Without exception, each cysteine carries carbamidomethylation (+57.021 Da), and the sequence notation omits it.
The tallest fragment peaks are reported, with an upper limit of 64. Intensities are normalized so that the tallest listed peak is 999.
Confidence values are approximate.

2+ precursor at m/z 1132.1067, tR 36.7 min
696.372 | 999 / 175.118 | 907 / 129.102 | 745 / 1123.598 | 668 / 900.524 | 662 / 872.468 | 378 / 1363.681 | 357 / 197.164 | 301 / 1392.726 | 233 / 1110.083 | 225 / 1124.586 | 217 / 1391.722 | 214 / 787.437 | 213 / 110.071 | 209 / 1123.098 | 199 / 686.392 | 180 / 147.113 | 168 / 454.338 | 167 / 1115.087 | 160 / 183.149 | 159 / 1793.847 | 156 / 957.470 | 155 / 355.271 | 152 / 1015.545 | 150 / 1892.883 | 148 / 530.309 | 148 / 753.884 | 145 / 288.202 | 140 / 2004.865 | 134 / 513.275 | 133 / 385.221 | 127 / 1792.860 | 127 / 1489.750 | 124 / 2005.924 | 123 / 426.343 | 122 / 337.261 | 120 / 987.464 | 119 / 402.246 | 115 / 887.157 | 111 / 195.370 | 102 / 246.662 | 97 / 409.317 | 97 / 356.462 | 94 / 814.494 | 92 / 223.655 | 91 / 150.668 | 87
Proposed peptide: KLLVSSEDYGRDLTGVQNLR [99%]
Calculated mass: 2262.1968 Da; Precursor mass error: +0.9 ppm; Intensity explained: 60%; Protein match: Spectrin alpha chain, non-erythrocytic 1 (Sptan1, P16546); Position in protein: 1784-1803; Species: Mus musculus; Order not fixed by the main ion series: K1-L3, S5-E7, Y9-R11, G15-Q17
Peak labels: y1 +R at 175.118; y2 +L at 288.202; y3 +N at 402.246; y6 +GVQ at 686.392; y7 +T at 787.437; y8 +L at 900.524; y9 +D at 1015.545; y12 +YGR at 1391.722; y12++ at 696.372; y13++ +D at 753.884; b3 +KLL at 355.271; b4 +V at 454.338; b8 at 872.468; b12 at 1363.681; y3-NH3 at 385.221; y4-NH3 at 513.275; b3-H2O at 337.261; a4 at 426.343; parent-H2O++ at 1123.098; parent-NH3++ at 1123.598; y12 M+1 at 1392.726

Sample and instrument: Material from Mus musculus was analysed. Neonatal mouse cardiomyocyte lysates were immunoprecipitated with an anti-NLRC5 antibody or control IgG to identify NLRC5-interacting proteins. Runs appear to come from two cell conditions, likely a negative control and NLRC5 overexpression. Protein cleavage by trypsin. Instrument = Q Exactive HF; fragmentation = HCD.